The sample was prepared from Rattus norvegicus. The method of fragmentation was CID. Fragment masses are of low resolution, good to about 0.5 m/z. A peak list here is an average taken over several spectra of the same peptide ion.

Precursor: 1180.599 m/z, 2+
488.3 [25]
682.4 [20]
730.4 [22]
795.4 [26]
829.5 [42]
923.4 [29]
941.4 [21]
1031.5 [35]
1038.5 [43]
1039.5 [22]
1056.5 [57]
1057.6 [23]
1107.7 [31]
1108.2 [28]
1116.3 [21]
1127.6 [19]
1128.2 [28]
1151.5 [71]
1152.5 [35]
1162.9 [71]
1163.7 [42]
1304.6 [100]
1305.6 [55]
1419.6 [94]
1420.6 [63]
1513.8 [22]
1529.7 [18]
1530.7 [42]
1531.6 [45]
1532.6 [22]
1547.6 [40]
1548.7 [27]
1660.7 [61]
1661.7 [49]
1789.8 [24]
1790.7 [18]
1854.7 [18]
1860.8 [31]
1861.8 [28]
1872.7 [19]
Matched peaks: y4+ at 488.3; b6-H2O+ at 682.4; y6+ at 730.4; b7-H2O+ at 795.4; y7+ at 829.5; b8-H2O+ at 923.4; b8+ at 941.4; y9+ at 1031.5; b9-H2O+ at 1038.5; b9+ at 1056.5; b9+ isotope at 1057.6; b19++ at 1107.7; y19++ at 1116.3; b10-H2O+ at 1151.5; b10-H2O+ isotope at 1152.5; y11+ at 1304.6; y11+ isotope at 1305.6; y12+ at 1419.6; y12+ isotope at 1420.6; y13-H2O+ at 1529.7; y13-NH3+ at 1530.7; b13+ at 1531.6; b13+ isotope at 1532.6; y13+ at 1547.6; y13+ isotope at 1548.7; y14+ at 1660.7; y14+ isotope at 1661.7; y15+ at 1789.8; y15+ isotope at 1790.7; b16-H2O+ at 1854.7; y16+ at 1860.8; y16+ isotope at 1861.8; b16+ at 1872.7
Candidate: EKIEAELQDIC[+57.0215]SDVLELLDK
Reliability: high
Matched intensity: 84%
Protein: 14-3-3 protein beta/alpha (Ywhab, P35213)
Taxon: Rattus norvegicus
Order taken from the database: K2-E4, I10-C11, S12-D13, L15-E16, L17-D19